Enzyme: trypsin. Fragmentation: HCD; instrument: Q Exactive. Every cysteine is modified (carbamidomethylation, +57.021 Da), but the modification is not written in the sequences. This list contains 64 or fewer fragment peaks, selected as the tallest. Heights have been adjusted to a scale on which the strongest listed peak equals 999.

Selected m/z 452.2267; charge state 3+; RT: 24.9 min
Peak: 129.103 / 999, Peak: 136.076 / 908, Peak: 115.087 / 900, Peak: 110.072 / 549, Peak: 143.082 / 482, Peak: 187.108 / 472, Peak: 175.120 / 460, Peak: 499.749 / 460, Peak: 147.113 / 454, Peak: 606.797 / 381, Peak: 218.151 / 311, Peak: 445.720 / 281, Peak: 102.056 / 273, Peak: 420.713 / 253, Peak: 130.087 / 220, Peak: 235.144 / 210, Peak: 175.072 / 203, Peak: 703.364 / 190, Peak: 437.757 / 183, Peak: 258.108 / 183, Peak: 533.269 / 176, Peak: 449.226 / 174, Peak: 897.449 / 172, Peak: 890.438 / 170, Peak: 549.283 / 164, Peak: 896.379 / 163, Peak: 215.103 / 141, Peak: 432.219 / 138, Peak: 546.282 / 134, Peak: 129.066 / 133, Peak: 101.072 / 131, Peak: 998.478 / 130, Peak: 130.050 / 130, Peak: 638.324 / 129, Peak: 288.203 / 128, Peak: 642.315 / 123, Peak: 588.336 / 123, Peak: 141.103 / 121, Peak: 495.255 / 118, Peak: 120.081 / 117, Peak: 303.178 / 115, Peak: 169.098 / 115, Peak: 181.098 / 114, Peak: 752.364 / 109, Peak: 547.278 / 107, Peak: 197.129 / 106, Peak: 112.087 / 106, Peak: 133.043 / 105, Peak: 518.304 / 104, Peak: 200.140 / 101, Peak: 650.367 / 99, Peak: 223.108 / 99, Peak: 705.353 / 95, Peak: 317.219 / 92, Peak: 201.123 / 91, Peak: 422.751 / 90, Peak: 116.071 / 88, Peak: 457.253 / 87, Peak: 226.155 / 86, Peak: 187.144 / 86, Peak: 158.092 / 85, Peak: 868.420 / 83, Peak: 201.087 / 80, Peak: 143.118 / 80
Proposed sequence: AADVTGHDAAEVAK 99%
Modified residues: none | Monoisotopic mass: 1353.6525 Da | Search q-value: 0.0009 | Neutral mass: 1353.658 Da
Annotation: 147.113 is y1, 218.151 is y2, 317.219 is y3, 588.336 is y6, 703.364 is y7, 420.713 is y8(2+), 897.449 is y9, 449.226 is y9(2+), 998.478 is y10, 499.749 is y10(2+), 549.283 is y11(2+), 606.797 is y12(2+), 642.315 is y13(2+), 143.082 is b2, 258.108 is b3, 129.103 is y1-18, 130.087 is y1-17, 200.140 is y2-18, 201.123 is y2-17, 115.087 is a2, 187.108 is internal-DV-28, 201.087 is internal-AE, 215.103 is internal-DV, 102.056 is imm E, 110.072 is imm H